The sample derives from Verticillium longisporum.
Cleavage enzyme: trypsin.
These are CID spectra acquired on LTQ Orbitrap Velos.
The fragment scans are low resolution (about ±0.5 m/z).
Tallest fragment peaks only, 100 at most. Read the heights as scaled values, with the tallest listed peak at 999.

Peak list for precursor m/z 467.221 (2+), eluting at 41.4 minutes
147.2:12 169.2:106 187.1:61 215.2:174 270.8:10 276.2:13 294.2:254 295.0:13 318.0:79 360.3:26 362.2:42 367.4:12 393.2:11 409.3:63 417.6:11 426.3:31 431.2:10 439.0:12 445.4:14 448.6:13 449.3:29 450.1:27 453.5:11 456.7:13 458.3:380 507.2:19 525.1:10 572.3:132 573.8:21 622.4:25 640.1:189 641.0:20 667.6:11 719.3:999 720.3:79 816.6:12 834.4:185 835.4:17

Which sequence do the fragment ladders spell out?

Neutral mass 932.427 Da (precursor m/z 467.221, 2+).

The y series is read from the C-terminus and starts from water plus a proton (19.018):
y1 147.2: +128.2 = K/Q
y2 294.2: +147.0 = F
y3 409.3: +115.1 = D
y4 572.3: +163.0 = Y
y5 719.3: +147.0 = F
y6 834.4: +115.1 = D
From the last y ion to the intact peptide (MH+): 99.0 = V

b fragments, read from the N-terminus, starting with one proton (1.007):
b2 215.2: +214.2 = a gap consistent with D + V, or L/I + T
b3 362.2: +147.0 = F

Answer: the peptide is VDFYDFK, with calculated mass 932.428 Da. These steps cannot tell K from Q.

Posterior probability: 99%
Fragment annotation: [(147.2, "y1"), (187.1, "a2"), (215.2, "b2"), (294.2, "y2"), (360.3, "y5^2"), (362.2, "b3"), (409.3, "y3"), (458.3, "parent-H2O^2"), (572.3, "y4"), (622.4, "b5-H2O"), (719.3, "y5"), (720.3, "y5 isotope"), (834.4, "y6"), (835.4, "y6 isotope")]